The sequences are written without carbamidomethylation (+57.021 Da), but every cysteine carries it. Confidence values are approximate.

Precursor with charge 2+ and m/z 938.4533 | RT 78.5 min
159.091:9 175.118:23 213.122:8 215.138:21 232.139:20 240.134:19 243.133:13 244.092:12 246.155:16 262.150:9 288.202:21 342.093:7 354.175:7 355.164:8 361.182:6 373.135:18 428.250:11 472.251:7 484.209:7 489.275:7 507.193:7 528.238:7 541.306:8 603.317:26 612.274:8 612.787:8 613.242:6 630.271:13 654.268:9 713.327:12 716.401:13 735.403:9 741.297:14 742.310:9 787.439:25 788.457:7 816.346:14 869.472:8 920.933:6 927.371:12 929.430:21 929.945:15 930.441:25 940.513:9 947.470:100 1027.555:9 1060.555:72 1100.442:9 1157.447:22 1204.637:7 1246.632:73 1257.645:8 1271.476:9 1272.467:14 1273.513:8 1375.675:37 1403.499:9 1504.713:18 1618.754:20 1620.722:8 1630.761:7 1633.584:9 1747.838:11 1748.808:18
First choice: KENEEWICAINNISR 99%
Precursor mass error: -1.3 ppm; Intensity explained: 59%; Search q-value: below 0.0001; From protein: DCC-interacting protein 13-beta (APPL2, Q8NEU8); Taxon: Homo sapiens; Measured neutral mass: 1874.892 Da; Order taken from the database: K1-E2, N12-I13
Assigned peaks:
ion	m/z
immonium W	159.091
y1	175.118
b2-H2O	240.134
int EN	244.092
y2	262.150
b3-H2O	354.175
b3-NH3	355.164
int ENE	373.135
y4-NH3	472.251
y4	489.275
y5	603.317
b5-NH3	613.242
b5	630.271
y6	716.401
y7	787.439
b6	816.346
b7	929.430
prec-NH3++	929.945
y8-NH3	930.441
y8	947.470
y9	1060.555
y10	1246.632
y11	1375.675
y12	1504.713
y13	1618.754
Likely co-fragmented peptide: IEDDMDGGDWSFCDGR/2 at m/z 937.85, with y2 232.139, b2 243.133, y4 507.193, y5 654.268, y6 741.297, y7 927.371, y11 1271.476

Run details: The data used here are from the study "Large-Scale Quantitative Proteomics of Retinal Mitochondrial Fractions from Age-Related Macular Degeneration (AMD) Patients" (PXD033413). Organism of origin: Homo sapiens. Sample details: material: retinal pigment epithelium, organelle-enriched fraction; clinical group: early AMD (Minnesota Grading System stage 2). Cleavage enzyme: trypsin. MS used: Orbitrap Fusion Lumos.